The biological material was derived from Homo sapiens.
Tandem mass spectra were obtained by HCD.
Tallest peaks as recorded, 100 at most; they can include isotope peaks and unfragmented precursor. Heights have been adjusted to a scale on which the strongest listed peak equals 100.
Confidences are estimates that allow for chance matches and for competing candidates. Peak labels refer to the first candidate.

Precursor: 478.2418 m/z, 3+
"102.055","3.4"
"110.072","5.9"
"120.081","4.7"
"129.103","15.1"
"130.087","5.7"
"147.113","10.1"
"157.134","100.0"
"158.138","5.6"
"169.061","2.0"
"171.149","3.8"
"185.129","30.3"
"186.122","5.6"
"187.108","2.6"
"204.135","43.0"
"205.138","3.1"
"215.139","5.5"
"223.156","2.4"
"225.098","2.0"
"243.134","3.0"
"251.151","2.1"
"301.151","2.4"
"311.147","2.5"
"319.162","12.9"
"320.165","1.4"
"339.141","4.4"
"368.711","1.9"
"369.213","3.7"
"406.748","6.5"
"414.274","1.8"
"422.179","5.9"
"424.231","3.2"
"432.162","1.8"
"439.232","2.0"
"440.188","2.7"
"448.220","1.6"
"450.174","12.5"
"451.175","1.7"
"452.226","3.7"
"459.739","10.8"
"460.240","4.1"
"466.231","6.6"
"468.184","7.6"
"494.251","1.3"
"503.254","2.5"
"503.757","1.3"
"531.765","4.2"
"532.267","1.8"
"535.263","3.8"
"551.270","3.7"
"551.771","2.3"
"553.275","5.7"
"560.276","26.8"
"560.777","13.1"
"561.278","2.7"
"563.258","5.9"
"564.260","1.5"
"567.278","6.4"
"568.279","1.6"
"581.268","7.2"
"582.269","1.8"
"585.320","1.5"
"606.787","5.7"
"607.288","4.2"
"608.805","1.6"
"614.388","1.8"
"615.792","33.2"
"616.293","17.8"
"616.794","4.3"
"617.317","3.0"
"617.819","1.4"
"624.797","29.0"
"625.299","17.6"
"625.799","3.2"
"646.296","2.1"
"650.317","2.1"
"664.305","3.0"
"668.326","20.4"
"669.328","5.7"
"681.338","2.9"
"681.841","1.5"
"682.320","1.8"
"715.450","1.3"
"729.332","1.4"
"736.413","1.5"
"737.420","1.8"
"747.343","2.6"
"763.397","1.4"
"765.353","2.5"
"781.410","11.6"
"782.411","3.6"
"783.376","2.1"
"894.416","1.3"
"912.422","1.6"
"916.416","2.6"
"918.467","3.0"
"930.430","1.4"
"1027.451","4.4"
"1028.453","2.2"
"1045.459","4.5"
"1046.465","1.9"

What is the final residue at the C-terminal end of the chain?
Lysine [K].

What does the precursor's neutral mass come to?
The calculation (m/z − 1.00728) × 3 returns 1431.704 Da.

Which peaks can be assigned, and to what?
147.113 y1 +K, 204.135 y2 +G, 319.162 y3 +D, 466.231 y4 +F, 567.278 y5 +T, 668.326 y6 +T, 781.410 y7 +I, 918.467 y8 +H, 459.739 y8 2+, 503.254 y9 2+ +S, 531.765 y10 2+ +G, 560.276 y11 2+ +G, 624.797 y12 2+ +E, 681.338 y13 2+ +L, 185.129 b2 +AL, 129.103 y1-H2O, 130.087 y1-NH3, 186.122 y2-H2O, 187.108 y2-NH3, 301.151 y3-H2O, 448.220 y4-H2O, 650.317 y6-H2O, 763.397 y7-H2O, 494.251 y9-H2O 2+, 551.270 y11-H2O 2+, 615.792 y12-H2O 2+, 157.134 a2, 215.139 int IT, 223.156 int HI-CO, 225.098 int SH, 243.134 int LE, 251.151 int HI, 339.141 int GGSH, 439.232 int SHIT, 102.055 imm(E), 110.072 imm(H), 120.081 imm(F), 158.138 a2 isotope, 205.138 y2 isotope, 320.165 y3 isotope, 460.240 y8 2+ isotope, 503.757 y9 2+ isotope, 532.267 y10 2+ isotope, 551.771 y11-H2O 2+ isotope, 560.777 y11 2+ isotope, 561.278 y11 2+ 2nd isotope, 568.279 y5 isotope, 616.293 y12-H2O 2+ isotope, 616.794 y12-H2O 2+ 2nd isotope, 625.299 y12 2+ isotope, 625.799 y12 2+ 2nd isotope, 669.328 y6 isotope, 681.841 y13 2+ isotope, 782.411 y7 isotope

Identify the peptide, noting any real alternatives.
ALEGGSHITTFDGK [99%]

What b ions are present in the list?
b2.